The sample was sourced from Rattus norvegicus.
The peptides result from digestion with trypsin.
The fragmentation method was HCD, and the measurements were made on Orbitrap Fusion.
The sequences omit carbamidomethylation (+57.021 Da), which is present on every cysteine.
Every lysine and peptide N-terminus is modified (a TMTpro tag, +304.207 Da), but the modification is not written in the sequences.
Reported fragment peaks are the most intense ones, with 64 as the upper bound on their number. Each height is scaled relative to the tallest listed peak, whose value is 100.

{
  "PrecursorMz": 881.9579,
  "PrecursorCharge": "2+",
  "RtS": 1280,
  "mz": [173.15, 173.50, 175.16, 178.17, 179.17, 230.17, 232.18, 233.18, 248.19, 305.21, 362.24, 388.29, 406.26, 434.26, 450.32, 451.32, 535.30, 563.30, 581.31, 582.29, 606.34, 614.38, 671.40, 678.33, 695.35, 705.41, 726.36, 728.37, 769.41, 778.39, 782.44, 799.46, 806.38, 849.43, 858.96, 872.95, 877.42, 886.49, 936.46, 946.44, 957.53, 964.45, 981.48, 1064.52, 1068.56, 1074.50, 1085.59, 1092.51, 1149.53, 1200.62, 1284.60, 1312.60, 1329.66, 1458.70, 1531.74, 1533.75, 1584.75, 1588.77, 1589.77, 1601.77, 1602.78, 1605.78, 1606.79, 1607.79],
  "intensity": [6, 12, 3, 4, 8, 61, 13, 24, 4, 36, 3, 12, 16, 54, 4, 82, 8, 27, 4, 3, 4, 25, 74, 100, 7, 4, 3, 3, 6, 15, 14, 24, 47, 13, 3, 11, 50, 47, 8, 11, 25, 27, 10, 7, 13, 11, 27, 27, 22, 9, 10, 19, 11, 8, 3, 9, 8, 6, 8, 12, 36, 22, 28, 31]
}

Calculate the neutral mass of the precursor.
Using (m/z − 1.00728) × 2, the mass is 1761.901 Da.

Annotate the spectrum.
451.32 -> y1 | 614.38 -> y2 | 671.40 -> y3 | 799.46 -> y4 | 886.49 -> y5 | 957.53 -> y6 | 1085.59 -> y7 | 1200.62 -> y8 | 1329.66 -> y9 | 434.26 -> b1 | 563.30 -> b2 | 678.33 -> b3 | 806.38 -> b4 | 877.42 -> b5 | 964.45 -> b6 | 1092.51 -> b7 | 1149.53 -> b8 | 1312.60 -> b9 | 782.44 -> y4-NH3 | 1068.56 -> y7-NH3 | 946.44 -> b6-H2O | 1074.50 -> b7-H2O | 406.26 -> a1 | 535.30 -> a2 | 778.39 -> a4 | 849.43 -> a5 | 936.46 -> a6 | 1064.52 -> a7 | 1284.60 -> a9 | 872.95 -> precursor-H2O++ | 305.21 -> intact tag

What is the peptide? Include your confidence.
1) EEDQASQGYK [0.99]

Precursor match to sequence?
The deviation from the calculated m/z of 881.9588 is -1.0 ppm.

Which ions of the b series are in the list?
b1, b2, b3, b4, b5, b6, b7, b8 and b9.

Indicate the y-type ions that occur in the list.
y1, y2, y3, y4, y5, y6, y7, y8 and y9.

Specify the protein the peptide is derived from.
Rho GTPase-activating protein 35 (Arhgap35, P81128), residues 1190 to 1199.